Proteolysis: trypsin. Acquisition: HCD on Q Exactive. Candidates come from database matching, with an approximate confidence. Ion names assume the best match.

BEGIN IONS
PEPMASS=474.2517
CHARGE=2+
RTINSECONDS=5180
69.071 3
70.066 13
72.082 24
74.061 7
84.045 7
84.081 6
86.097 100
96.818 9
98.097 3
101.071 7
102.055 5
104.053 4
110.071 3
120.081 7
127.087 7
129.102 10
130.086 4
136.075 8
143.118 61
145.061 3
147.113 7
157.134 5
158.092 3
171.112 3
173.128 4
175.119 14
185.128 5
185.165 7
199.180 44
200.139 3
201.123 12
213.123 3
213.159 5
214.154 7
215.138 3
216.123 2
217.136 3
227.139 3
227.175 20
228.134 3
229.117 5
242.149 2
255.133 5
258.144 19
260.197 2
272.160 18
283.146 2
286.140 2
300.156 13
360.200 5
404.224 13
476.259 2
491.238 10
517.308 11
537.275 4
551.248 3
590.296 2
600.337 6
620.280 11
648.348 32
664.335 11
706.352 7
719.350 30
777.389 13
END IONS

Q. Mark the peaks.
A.
175.12  y1
404.22  y4
517.31  y5
648.35  y6
777.39  y7
171.11  b1
300.16  b2
158.09  y1-NH3
143.12  a1
272.16  a2
74.06  immonium T
84.05  immonium E-H2O
86.10  immonium L/I
102.06  immonium E
104.05  immonium M

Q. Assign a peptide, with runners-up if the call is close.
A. (cam)-LEMLGTAR - high, 85%

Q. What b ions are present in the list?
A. b1 and b2.

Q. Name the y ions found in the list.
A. y1, y4, y5, y6 and y7.

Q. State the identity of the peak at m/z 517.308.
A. The signal at m/z 517.308 corresponds to y5, namely the last 5 residues (LGTAR), charge 1+.

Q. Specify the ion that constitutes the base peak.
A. m/z 86.097 is identified as immonium L/I, representing the immonium ion of leucine or isoleucine.